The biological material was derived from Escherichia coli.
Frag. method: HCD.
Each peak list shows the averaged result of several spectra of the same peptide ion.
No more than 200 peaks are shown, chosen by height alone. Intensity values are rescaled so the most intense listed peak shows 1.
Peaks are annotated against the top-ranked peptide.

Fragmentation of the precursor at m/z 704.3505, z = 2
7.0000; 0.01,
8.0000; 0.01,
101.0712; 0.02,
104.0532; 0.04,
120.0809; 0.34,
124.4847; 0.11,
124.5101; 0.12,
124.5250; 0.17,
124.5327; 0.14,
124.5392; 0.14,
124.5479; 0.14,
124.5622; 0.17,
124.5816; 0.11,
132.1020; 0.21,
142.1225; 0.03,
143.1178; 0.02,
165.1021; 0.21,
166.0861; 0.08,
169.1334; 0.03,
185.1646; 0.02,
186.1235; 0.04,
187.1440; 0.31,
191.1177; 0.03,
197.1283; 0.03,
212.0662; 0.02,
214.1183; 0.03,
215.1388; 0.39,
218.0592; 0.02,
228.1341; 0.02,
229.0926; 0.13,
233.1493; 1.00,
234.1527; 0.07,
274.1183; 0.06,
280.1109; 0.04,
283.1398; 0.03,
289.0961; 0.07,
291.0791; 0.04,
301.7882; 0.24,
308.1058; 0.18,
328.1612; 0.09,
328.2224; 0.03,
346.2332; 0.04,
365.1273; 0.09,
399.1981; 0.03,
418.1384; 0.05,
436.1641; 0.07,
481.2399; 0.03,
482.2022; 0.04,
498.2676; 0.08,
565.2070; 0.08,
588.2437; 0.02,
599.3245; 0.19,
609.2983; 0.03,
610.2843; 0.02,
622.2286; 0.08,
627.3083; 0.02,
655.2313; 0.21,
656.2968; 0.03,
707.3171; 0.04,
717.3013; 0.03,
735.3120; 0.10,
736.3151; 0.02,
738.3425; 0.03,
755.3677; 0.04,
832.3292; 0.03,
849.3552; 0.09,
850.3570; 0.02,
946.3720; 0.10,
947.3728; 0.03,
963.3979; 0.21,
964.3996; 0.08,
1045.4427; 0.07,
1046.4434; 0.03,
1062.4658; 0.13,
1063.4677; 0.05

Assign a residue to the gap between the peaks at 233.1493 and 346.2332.
The step is 113.0839; leucine or isoleucine (L/I) has residue mass 113.0841 and matches it.

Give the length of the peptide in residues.
Peptide length = 13 residues.

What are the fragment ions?
120.08 immonium F; 132.10 y1; 186.12 internal NV-CO; 214.12 internal NV; 215.14 y2-H2O; 218.06 internal C(cam)G; 228.13 internal LN; 229.09 internal NN; 233.15 y2; 234.15 y2 iso1; 280.11 a2; 289.10 internal C(cam)GA; 308.11 b2; 328.16 internal NNV; 328.22 y3-H2O; 346.23 y3; 365.13 b3; 399.20 internal GLNN; 418.14 internal C(cam)GAE; 436.16 b4; 565.21 b5; 622.23 b6; 707.32 a7; 717.30 b7-H2O; 735.31 b7; 736.32 b7 iso1; 832.33 b8-NH3; 849.36 b8; 850.36 b8 iso1; 946.37 b9-NH3; 947.37 b9-NH3 iso1; 963.40 b9; 964.40 b9 iso1; 1045.44 b10-NH3; 1046.44 b10-NH3 iso1; 1062.47 b10; 1063.47 b10 iso1

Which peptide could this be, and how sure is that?
FC(cam)GAEGLNNVITL, confident